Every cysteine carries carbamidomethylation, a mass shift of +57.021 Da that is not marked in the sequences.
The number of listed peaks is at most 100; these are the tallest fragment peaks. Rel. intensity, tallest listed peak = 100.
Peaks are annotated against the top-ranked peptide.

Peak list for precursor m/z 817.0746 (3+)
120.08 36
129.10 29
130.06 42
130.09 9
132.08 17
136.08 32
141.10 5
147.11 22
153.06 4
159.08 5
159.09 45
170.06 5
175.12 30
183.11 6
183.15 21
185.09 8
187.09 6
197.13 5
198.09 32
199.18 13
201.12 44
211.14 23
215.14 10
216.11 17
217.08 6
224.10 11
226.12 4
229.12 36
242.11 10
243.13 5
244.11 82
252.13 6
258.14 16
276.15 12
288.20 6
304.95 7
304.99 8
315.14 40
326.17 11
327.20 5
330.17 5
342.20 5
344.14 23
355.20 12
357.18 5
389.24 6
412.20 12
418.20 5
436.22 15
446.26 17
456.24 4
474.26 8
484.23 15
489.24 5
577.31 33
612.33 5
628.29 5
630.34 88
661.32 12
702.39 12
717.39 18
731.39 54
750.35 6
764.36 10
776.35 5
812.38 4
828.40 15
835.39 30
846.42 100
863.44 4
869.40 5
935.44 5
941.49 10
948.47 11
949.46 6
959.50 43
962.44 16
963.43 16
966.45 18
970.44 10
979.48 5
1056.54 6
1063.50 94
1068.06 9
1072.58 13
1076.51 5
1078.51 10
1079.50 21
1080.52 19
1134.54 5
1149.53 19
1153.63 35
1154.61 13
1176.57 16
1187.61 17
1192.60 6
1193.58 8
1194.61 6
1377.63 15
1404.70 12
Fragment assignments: y8+ 846.42, y6+ 630.34, b2+ 244.11, y7+ 731.39, immonium W 159.09, y9+ 959.50, b3+ 315.14, y1-H2O+ 129.10, y1+ 147.11, b13+ 1149.53, a2+ 216.11, y11+ 1187.61, y4+ 446.26, y2-H2O+ 258.14, y8-H2O+ 828.40, int(PSGLE) 484.23, b15+ 1377.63, int(PPGPS) 436.22, y10+ 1072.58, b4+ 412.20, y2+ 276.15, int(PSGL) 355.20, int(GPS-H2O) 224.10, y9-H2O+ 941.49, int(GPS) 242.11, y1-NH3+ 130.09, y3+ 389.24, b8+ 750.35, int(PPG) 252.13, int(GALD) 357.18, y6-H2O+ 612.33, int(LDL) 342.20, int(LDT) 330.17
Leading candidate: GWAPPGPSPSSGALDLLDTPSGLEK
Estimated probability: 99%
Mods: none; Protein match: Zinc finger MYM-type protein 3 (Zmym3, Q9JLM4); Protein's organism: Mus musculus; Observed mass: 2448.202 Da; Stretches of unproven order: G1-W2, P5-S8, P9-A13, P20-S21

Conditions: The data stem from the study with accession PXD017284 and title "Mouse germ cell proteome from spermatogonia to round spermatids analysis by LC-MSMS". The origin of the sample is Mus musculus. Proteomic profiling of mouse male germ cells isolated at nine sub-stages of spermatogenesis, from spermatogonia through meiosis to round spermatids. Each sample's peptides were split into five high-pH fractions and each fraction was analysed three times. Experimental condition: material: male germ cells; fraction: fraction 2. Enzyme used for proteolysis: trypsin. Spectra were recorded on Q Exactive HF using HCD fragmentation.